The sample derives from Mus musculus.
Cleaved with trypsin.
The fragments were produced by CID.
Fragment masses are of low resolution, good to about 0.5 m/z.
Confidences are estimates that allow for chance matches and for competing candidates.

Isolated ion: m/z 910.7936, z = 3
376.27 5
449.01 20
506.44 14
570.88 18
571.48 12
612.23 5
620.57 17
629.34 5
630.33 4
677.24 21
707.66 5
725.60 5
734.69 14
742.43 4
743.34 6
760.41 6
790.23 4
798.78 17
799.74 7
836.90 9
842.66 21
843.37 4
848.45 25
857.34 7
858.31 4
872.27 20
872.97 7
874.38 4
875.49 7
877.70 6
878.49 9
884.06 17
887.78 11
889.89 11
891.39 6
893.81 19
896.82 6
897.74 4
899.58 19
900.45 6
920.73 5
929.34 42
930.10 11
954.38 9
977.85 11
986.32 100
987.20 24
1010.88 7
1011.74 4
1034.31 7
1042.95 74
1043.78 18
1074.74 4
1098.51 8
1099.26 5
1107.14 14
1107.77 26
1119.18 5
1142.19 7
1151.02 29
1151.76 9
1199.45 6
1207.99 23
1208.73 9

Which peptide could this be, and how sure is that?
#1 TSQNSELNNM(+15.99)QDLVEDYK(+229.16)K(+229.16) | 0.99

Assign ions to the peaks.
376.27 → y1
449.01 → y3^2
506.44 → y4^2
570.88 → y5^2
620.57 → y6^2
629.34 → b6-H2O
677.24 → y7^2
734.69 → y8^2
742.43 → b7-H2O
743.34 → b7-NH3
760.41 → b7
798.78 → y9^2
848.45 → y17^3
857.34 → b8-NH3
858.31 → b8-NH3+i
872.27 → y10^2
874.38 → b8
878.49 → y3-H2O
929.34 → y11^2
986.32 → y12^2
1042.95 → y13^2
1107.14 → y14^2
1151.02 → y15^2
1207.99 → y16^2

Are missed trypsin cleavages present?
Total missed: 1 (after K18).